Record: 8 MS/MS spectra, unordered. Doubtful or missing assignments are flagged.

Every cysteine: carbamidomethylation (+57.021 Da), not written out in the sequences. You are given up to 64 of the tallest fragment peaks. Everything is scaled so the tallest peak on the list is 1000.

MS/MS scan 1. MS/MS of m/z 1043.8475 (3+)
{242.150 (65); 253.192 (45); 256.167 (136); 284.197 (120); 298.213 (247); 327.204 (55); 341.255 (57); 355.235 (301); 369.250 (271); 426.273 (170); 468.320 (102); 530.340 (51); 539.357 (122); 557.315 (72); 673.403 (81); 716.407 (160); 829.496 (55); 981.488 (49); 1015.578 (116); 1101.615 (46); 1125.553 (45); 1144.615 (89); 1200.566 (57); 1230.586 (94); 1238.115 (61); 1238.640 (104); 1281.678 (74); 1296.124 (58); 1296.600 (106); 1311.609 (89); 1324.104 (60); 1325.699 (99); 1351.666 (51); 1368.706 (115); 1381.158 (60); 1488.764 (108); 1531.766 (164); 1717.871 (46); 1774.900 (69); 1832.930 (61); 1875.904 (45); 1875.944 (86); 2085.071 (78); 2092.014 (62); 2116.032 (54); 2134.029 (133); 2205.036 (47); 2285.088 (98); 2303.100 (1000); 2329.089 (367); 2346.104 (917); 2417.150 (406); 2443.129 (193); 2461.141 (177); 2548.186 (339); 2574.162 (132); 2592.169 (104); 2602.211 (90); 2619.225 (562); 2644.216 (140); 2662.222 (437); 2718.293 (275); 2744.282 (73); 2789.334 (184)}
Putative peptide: LAIAVAMNPDEETGSVYSHEWIGELAK[+43.0058]R, probability 80%
Annotation:
{242.150 (65) int(AVA); 253.192 (45) unknown; 256.167 (136) int(AIA); 284.197 (120) int(IAV); 298.213 (247) b3; 327.204 (55) unknown; 341.255 (57) a4; 355.235 (301) int(AIAV); 369.250 (271) b4; 426.273 (170) unknown; 468.320 (102) b5; 530.340 (51) y4; 539.357 (122) b6; 557.315 (72) unknown; 673.403 (81) unknown; 716.407 (160) y6; 829.496 (55) y7; 981.488 (49) unknown; 1015.578 (116) y8; 1101.615 (46) unknown; 1125.553 (45) b11; 1144.615 (89) y9; 1200.566 (57) unknown; 1230.586 (94) y21^2+; 1238.115 (61) unknown; 1238.640 (104) unknown; 1281.678 (74) y10; 1296.124 (58) unknown; 1296.600 (106) unknown; 1311.609 (89) unknown; 1324.104 (60) unknown; 1325.699 (99) unknown; 1351.666 (51) y11-17; 1368.706 (115) y11; 1381.158 (60) y24^2+; 1488.764 (108) unknown; 1531.766 (164) y12; 1717.871 (46) y14; 1774.900 (69) y15; 1832.930 (61) unknown; 1875.904 (45) unknown; 1875.944 (86) y16; 2085.071 (78) unknown; 2092.014 (62) unknown; 2116.032 (54) y18-18; 2134.029 (133) y18; 2205.036 (47) unknown; 2285.088 (98) unknown; 2303.100 (1000) unknown; 2329.089 (367) y20-17; 2346.104 (917) y20; 2417.150 (406) unknown; 2443.129 (193) y21-17; 2461.141 (177) unknown; 2548.186 (339) unknown; 2574.162 (132) y22-17; 2592.169 (104) unknown; 2602.211 (90) unknown; 2619.225 (562) unknown; 2644.216 (140) y23-18; 2662.222 (437) y23; 2718.293 (275) unknown; 2744.282 (73) y24-17; 2789.334 (184) unknown}

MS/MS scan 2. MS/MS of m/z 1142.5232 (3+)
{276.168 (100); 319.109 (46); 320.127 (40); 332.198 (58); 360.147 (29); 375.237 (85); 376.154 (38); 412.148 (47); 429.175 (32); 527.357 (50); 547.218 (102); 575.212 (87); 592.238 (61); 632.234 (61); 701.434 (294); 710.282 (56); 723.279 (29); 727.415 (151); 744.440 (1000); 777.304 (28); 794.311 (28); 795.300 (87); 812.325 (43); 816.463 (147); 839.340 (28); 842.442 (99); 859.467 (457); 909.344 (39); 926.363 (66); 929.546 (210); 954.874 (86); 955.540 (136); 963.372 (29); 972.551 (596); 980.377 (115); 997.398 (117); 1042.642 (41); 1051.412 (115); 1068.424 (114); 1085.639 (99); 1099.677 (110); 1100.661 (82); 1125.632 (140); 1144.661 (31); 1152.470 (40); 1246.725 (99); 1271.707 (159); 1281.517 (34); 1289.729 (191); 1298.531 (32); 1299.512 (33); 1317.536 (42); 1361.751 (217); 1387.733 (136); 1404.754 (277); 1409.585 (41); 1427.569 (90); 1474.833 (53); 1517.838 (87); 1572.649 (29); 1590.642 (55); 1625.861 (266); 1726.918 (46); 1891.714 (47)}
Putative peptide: AGEGNYGYNAATEEYGNM[+15.9949]IDFGILDPTK[+43.0058]VTR, probability 90%
Annotation:
{276.168 (100) y2; 319.109 (46) int(GNM[+15.9949]); 320.127 (40) int(DFG); 332.198 (58) unknown; 360.147 (29) unknown; 375.237 (85) y3; 376.154 (38) int(M[+15.9949]ID); 412.148 (47) b5-17; 429.175 (32) b5; 527.357 (50) unknown; 547.218 (102) unknown; 575.212 (87) b6-17; 592.238 (61) b6; 632.234 (61) b7-17; 701.434 (294) unknown; 710.282 (56) unknown; 723.279 (29) unknown; 727.415 (151) y6-17; 744.440 (1000) y6; 777.304 (28) unknown; 794.311 (28) b8-18; 795.300 (87) b8-17; 812.325 (43) b8; 816.463 (147) unknown; 839.340 (28) unknown; 842.442 (99) y7-17; 859.467 (457) y7; 909.344 (39) b9-17; 926.363 (66) b9; 929.546 (210) unknown; 954.874 (86) unknown; 955.540 (136) unknown; 963.372 (29) unknown; 972.551 (596) y8; 980.377 (115) b10-17; 997.398 (117) b10; 1042.642 (41) unknown; 1051.412 (115) b11-17; 1068.424 (114) unknown; 1085.639 (99) y9; 1099.677 (110) unknown; 1100.661 (82) unknown; 1125.632 (140) y10-17; 1144.661 (31) unknown; 1152.470 (40) b12-17; 1246.725 (99) unknown; 1271.707 (159) y11-18; 1281.517 (34) b13-17; 1289.729 (191) y11; 1298.531 (32) b13; 1299.512 (33) unknown; 1317.536 (42) unknown; 1361.751 (217) unknown; 1387.733 (136) y12-17; 1404.754 (277) y12; 1409.585 (41) unknown; 1427.569 (90) b14; 1474.833 (53) unknown; 1517.838 (87) y13; 1572.649 (29) unknown; 1590.642 (55) b15; 1625.861 (266) unknown; 1726.918 (46) unknown; 1891.714 (47) b18-17}

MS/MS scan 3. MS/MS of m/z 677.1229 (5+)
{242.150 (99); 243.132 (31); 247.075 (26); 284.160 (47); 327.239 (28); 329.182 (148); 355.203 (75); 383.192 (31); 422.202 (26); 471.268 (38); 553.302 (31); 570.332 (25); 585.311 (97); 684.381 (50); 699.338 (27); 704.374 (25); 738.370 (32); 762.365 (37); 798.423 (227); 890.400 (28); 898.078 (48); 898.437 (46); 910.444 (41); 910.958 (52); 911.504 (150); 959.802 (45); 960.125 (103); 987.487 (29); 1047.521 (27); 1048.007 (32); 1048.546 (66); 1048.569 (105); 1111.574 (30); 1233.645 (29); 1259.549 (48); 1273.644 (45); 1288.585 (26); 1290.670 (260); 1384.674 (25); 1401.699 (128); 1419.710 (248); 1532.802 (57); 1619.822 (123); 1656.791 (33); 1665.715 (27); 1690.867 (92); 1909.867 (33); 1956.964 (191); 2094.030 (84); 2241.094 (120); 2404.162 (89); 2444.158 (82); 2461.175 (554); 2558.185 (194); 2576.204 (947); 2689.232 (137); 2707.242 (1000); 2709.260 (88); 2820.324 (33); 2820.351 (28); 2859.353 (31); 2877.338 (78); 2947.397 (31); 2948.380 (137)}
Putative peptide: unidentified

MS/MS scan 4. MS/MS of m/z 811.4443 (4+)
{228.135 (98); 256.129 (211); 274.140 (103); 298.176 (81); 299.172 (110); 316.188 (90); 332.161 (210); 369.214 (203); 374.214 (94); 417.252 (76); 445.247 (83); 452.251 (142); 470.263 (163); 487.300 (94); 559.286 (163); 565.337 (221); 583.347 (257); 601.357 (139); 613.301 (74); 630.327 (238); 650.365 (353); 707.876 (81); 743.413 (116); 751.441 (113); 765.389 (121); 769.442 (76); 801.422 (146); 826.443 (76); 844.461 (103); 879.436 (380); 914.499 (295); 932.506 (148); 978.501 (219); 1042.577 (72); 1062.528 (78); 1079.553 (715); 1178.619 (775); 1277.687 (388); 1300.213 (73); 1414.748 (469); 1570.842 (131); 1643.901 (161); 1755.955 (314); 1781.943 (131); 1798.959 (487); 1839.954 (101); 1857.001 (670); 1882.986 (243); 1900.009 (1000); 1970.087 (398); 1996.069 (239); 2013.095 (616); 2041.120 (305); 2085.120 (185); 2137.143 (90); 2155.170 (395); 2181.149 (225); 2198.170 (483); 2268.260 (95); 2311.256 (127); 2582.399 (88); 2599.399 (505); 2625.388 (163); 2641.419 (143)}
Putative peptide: TLTATLPAYLNALTGK[+43.0058]GVHVVTVNDYLAQR, probability 80%
Annotation:
{228.135 (98) int(LN); 256.129 (211) int(TAT-18); 274.140 (103) int(TAT); 298.176 (81) b3-18; 299.172 (110) int(LNA); 316.188 (90) b3; 332.161 (210) int(PAY); 369.214 (203) b4-18; 374.214 (94) y3; 417.252 (76) unknown; 445.247 (83) int(LPAY); 452.251 (142) unknown; 470.263 (163) b5-18; 487.300 (94) y4; 559.286 (163) int(PAYLN); 565.337 (221) unknown; 583.347 (257) b6-18; 601.357 (139) b6; 613.301 (74) unknown; 630.327 (238) int(PAYLNA); 650.365 (353) y5; 707.876 (81) y12^2+; 743.413 (116) unknown; 751.441 (113) b8-18; 765.389 (121) y6; 769.442 (76) b8; 801.422 (146) unknown; 826.443 (76) unknown; 844.461 (103) unknown; 879.436 (380) y7; 914.499 (295) b9-18; 932.506 (148) b9; 978.501 (219) y8; 1042.577 (72) y19^2+; 1062.528 (78) y9-17; 1079.553 (715) y9; 1178.619 (775) y10; 1277.687 (388) y11; 1300.213 (73) unknown; 1414.748 (469) y12; 1570.842 (131) y14; 1643.901 (161) unknown; 1755.955 (314) unknown; 1781.943 (131) y16-17; 1798.959 (487) y16; 1839.954 (101) unknown; 1857.001 (670) unknown; 1882.986 (243) y17-17; 1900.009 (1000) y17; 1970.087 (398) unknown; 1996.069 (239) y18-17; 2013.095 (616) y18; 2041.120 (305) unknown; 2085.120 (185) unknown; 2137.143 (90) unknown; 2155.170 (395) unknown; 2181.149 (225) y20-17; 2198.170 (483) y20; 2268.260 (95) unknown; 2311.256 (127) y21; 2582.399 (88) unknown; 2599.399 (505) unknown; 2625.388 (163) y24-17; 2641.419 (143) unknown}

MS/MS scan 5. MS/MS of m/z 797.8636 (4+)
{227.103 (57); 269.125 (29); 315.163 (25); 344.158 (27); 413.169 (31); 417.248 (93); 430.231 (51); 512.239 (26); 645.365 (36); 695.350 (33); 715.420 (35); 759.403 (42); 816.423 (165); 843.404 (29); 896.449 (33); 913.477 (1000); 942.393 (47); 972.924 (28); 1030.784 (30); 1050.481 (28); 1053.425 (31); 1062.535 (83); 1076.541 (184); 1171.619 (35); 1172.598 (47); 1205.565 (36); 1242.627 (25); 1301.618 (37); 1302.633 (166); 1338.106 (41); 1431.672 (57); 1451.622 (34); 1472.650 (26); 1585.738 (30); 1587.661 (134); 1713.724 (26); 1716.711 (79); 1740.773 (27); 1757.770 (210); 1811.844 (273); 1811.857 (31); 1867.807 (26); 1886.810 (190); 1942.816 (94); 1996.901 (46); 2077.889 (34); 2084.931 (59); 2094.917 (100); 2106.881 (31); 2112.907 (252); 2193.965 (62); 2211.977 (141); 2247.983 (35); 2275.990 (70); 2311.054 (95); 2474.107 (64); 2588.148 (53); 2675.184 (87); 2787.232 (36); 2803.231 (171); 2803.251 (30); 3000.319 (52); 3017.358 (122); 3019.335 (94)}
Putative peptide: VASGAGASNYVNTIAVEDEPEYPGNLDLER with a calcium ion in place of two protons (+37.947 Da); the site is not settled, probability 90%
Annotation:
{227.103 (57) int(EP); 269.125 (29) int(PGN); 315.163 (25) b4; 344.158 (27) unknown; 413.169 (31) unknown; 417.248 (93) y3; 430.231 (51) unknown; 512.239 (26) unknown; 645.365 (36) y5; 695.350 (33) unknown; 715.420 (35) unknown; 759.403 (42) y6; 816.423 (165) y7; 843.404 (29) unknown; 896.449 (33) y8-17; 913.477 (1000) y8; 942.393 (47) y16^2+; 972.924 (28) unknown; 1030.784 (30) unknown; 1050.481 (28) unknown; 1053.425 (31) unknown; 1062.535 (83) unknown; 1076.541 (184) y9; 1171.619 (35) unknown; 1172.598 (47) unknown; 1205.565 (36) y10; 1242.627 (25) unknown; 1301.618 (37) unknown; 1302.633 (166) y11; 1338.106 (41) y23^2+; 1431.672 (57) y12; 1451.622 (34) unknown; 1472.650 (26) unknown; 1585.738 (30) unknown; 1587.661 (134) unknown; 1713.724 (26) y14; 1716.711 (79) unknown; 1740.773 (27) b18-17; 1757.770 (210) b18; 1811.844 (273) unknown; 1811.857 (31) unknown; 1867.807 (26) unknown; 1886.810 (190) b19; 1942.816 (94) unknown; 1996.901 (46) y17; 2077.889 (34) unknown; 2084.931 (59) unknown; 2094.917 (100) b21-18; 2106.881 (31) unknown; 2112.907 (252) b21; 2193.965 (62) y19-18; 2211.977 (141) y19; 2247.983 (35) a22; 2275.990 (70) b22; 2311.054 (95) y20; 2474.107 (64) y21; 2588.148 (53) y22; 2675.184 (87) y23; 2787.232 (36) unknown; 2803.231 (171) y25; 2803.251 (30) unknown; 3000.319 (52) y28-18; 3017.358 (122) unknown; 3019.335 (94) unknown}

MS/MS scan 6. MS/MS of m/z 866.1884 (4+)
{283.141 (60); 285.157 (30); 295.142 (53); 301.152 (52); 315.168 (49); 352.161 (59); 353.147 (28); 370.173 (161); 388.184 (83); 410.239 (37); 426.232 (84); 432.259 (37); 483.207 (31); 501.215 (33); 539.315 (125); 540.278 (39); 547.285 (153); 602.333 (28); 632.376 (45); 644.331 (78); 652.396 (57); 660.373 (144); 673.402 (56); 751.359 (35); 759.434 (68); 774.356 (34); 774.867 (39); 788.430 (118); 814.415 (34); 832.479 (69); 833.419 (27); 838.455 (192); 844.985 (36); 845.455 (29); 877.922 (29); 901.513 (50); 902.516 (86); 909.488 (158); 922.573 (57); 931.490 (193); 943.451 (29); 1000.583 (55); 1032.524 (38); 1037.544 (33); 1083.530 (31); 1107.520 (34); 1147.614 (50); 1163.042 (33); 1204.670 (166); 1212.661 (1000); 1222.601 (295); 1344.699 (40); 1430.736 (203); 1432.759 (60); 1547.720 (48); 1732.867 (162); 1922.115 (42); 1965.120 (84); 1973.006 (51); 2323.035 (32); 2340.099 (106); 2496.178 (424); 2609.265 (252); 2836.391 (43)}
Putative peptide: SINPTINIIGVQS[+27.9949]ENVHGMAASYQAGEIINHR, probability 30%
Annotation:
{283.141 (60) unknown; 285.157 (30) int(GVQ); 295.142 (53) unknown; 301.152 (52) unknown; 315.168 (49) b3; 352.161 (59) unknown; 353.147 (28) unknown; 370.173 (161) unknown; 388.184 (83) unknown; 410.239 (37) unknown; 426.232 (84) unknown; 432.259 (37) unknown; 483.207 (31) unknown; 501.215 (33) unknown; 539.315 (125) y4; 540.278 (39) unknown; 547.285 (153) unknown; 602.333 (28) unknown; 632.376 (45) unknown; 644.331 (78) y11^2+; 652.396 (57) y5; 660.373 (144) unknown; 673.402 (56) unknown; 751.359 (35) unknown; 759.434 (68) unknown; 774.356 (34) unknown; 774.867 (39) unknown; 788.430 (118) unknown; 814.415 (34) unknown; 832.479 (69) unknown; 833.419 (27) unknown; 838.455 (192) y7; 844.985 (36) unknown; 845.455 (29) unknown; 877.922 (29) y16^2+; 901.513 (50) unknown; 902.516 (86) unknown; 909.488 (158) y8; 922.573 (57) unknown; 931.490 (193) unknown; 943.451 (29) unknown; 1000.583 (55) unknown; 1032.524 (38) unknown; 1037.544 (33) y9; 1083.530 (31) unknown; 1107.520 (34) unknown; 1147.614 (50) unknown; 1163.042 (33) unknown; 1204.670 (166) unknown; 1212.661 (1000) unknown; 1222.601 (295) unknown; 1344.699 (40) unknown; 1430.736 (203) unknown; 1432.759 (60) unknown; 1547.720 (48) unknown; 1732.867 (162) unknown; 1922.115 (42) unknown; 1965.120 (84) unknown; 1973.006 (51) unknown; 2323.035 (32) y21-17; 2340.099 (106) y21; 2496.178 (424) y23; 2609.265 (252) y24; 2836.391 (43) y26}

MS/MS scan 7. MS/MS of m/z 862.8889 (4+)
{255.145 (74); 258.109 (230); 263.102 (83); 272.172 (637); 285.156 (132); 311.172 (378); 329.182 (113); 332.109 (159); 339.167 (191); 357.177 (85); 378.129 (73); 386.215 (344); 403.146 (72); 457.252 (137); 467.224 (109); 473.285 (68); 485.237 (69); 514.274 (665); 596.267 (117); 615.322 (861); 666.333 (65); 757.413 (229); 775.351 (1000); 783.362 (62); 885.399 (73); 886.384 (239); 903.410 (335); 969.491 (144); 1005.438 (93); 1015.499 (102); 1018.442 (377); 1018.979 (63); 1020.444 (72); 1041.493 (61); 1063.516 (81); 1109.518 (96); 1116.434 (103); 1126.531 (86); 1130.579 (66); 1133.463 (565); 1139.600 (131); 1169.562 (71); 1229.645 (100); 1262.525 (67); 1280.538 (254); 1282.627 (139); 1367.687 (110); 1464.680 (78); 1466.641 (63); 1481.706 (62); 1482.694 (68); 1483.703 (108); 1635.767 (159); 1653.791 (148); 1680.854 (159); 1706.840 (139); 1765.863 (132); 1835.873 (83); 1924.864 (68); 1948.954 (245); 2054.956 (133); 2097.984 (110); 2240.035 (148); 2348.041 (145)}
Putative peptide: no peptide assigned

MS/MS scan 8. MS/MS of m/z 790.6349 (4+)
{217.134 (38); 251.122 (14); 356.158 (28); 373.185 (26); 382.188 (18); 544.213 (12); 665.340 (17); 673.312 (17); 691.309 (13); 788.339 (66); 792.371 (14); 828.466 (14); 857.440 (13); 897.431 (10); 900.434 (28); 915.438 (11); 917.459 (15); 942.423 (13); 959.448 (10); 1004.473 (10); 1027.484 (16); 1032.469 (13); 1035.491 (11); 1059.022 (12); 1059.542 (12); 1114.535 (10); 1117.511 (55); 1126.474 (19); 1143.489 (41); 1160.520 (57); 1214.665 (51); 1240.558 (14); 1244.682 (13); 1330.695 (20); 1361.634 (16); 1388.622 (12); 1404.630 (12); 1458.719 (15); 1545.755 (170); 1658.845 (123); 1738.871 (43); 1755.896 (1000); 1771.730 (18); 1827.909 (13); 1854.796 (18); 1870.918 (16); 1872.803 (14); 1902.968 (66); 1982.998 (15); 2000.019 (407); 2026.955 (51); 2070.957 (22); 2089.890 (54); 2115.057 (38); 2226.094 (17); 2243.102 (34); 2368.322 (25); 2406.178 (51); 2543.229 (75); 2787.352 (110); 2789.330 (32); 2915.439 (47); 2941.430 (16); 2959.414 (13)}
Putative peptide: SNK[+43.0058]PFHYQDPFPLSEDRTEYYLLTR, probability 50%; alternatively [+43.0058]-SNKPFHYQDPFPLSEDRTEYYLLTR, probability 40%
Annotation (first sequence):
{217.134 (38) unknown; 251.122 (14) unknown; 356.158 (28) b3-17; 373.185 (26) b3; 382.188 (18) int(PFH); 544.213 (12) int(HYQD); 665.340 (17) y10^2+; 673.312 (17) int(PFHYQ); 691.309 (13) unknown; 788.339 (66) int(PFHYQD); 792.371 (14) unknown; 828.466 (14) y6; 857.440 (13) unknown; 897.431 (10) y21^3+; 900.434 (28) unknown; 915.438 (11) unknown; 917.459 (15) unknown; 942.423 (13) unknown; 959.448 (10) unknown; 1004.473 (10) unknown; 1027.484 (16) b8-18; 1032.469 (13) unknown; 1035.491 (11) unknown; 1059.022 (12) unknown; 1059.542 (12) unknown; 1114.535 (10) unknown; 1117.511 (55) unknown; 1126.474 (19) unknown; 1143.489 (41) b9-17; 1160.520 (57) b9; 1214.665 (51) y9; 1240.558 (14) b10-17; 1244.682 (13) unknown; 1330.695 (20) unknown; 1361.634 (16) unknown; 1388.622 (12) unknown; 1404.630 (12) b11; 1458.719 (15) y11; 1545.755 (170) y12; 1658.845 (123) y13; 1738.871 (43) y14-17; 1755.896 (1000) y14; 1771.730 (18) unknown; 1827.909 (13) unknown; 1854.796 (18) unknown; 1870.918 (16) unknown; 1872.803 (14) unknown; 1902.968 (66) y15; 1982.998 (15) y16-17; 2000.019 (407) y16; 2026.955 (51) unknown; 2070.957 (22) unknown; 2089.890 (54) unknown; 2115.057 (38) y17; 2226.094 (17) y18-17; 2243.102 (34) y18; 2368.322 (25) unknown; 2406.178 (51) y19; 2543.229 (75) y20; 2787.352 (110) y22; 2789.330 (32) unknown; 2915.439 (47) unknown; 2941.430 (16) y23-17; 2959.414 (13) unknown}

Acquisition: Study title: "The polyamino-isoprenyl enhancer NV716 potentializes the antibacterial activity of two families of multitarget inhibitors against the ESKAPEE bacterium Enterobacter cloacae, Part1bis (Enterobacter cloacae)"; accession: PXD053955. Source species: Enterobacter cloacae. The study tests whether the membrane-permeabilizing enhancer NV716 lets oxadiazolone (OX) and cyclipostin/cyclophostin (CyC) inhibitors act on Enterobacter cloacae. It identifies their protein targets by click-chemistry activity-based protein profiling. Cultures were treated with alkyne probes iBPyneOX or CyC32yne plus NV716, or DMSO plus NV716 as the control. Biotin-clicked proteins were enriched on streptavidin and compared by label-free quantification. Digest: trypsin. What were the spectra measured on? Q Exactive Plus. Fragment peaks have been charge-reduced to 1+ wherever their charge could be determined.